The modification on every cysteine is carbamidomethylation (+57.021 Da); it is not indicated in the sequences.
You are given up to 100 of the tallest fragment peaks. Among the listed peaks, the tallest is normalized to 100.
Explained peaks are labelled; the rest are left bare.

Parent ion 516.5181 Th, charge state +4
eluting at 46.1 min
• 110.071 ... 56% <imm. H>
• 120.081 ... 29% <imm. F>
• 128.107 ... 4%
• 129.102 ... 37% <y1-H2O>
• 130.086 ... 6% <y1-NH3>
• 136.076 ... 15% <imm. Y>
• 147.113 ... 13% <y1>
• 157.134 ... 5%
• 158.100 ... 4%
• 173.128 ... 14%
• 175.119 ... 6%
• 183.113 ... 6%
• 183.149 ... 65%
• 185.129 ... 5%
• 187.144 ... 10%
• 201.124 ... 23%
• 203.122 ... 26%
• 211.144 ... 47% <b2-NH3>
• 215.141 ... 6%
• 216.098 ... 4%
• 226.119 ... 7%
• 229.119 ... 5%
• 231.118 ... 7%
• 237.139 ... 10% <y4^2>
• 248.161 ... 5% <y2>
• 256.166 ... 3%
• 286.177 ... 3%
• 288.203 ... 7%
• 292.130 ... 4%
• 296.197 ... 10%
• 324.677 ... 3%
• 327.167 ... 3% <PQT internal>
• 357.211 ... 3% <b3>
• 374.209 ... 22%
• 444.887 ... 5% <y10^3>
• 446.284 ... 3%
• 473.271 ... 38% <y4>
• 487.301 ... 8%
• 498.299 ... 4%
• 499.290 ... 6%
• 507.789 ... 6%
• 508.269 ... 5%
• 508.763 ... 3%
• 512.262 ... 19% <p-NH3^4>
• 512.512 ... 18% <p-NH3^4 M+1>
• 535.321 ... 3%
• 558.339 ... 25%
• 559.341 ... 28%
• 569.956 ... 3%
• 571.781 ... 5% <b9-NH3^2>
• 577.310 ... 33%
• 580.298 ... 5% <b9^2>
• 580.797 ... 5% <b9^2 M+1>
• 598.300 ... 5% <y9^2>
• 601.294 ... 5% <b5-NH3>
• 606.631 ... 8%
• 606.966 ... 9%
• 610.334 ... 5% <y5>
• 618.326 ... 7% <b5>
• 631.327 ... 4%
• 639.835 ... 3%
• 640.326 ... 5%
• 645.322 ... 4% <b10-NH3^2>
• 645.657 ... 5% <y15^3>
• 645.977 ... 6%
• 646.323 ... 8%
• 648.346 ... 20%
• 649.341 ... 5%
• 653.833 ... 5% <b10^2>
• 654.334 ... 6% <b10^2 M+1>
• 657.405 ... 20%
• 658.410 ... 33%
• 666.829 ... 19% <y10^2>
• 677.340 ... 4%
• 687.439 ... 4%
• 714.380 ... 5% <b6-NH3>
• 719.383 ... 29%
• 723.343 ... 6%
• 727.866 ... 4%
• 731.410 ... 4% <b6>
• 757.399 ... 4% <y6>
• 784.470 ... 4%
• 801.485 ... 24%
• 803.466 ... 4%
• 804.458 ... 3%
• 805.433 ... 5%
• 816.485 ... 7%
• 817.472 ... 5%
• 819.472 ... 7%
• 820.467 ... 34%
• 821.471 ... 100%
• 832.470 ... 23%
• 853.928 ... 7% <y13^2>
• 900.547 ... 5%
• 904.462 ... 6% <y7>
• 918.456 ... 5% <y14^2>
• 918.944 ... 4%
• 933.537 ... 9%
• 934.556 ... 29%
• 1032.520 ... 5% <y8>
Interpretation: KVENFIHYQFFHPQTK
How sure: 99%
Mods: none | Calculated mass: 2062.0425 Da | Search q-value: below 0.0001 | Protein match: Microtubule-actin cross-linking factor 1, isoforms 1/2/3/4 (Macf1, Q9QXZ0) | Neutral mass: 2062.043 Da

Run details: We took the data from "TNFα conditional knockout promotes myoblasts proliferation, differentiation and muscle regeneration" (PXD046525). The sample was obtained from Mus musculus. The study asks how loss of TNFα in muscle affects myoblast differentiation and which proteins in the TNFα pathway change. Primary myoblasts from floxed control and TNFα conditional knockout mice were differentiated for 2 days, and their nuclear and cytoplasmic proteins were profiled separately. Experimental condition: material: primary myoblasts; genotype: floxed control (Tnf flox); time: 2 days differentiation; extract: cytoplasmic protein fraction. Protease for the digest: trypsin. Setup: Orbitrap Exploris 480, HCD.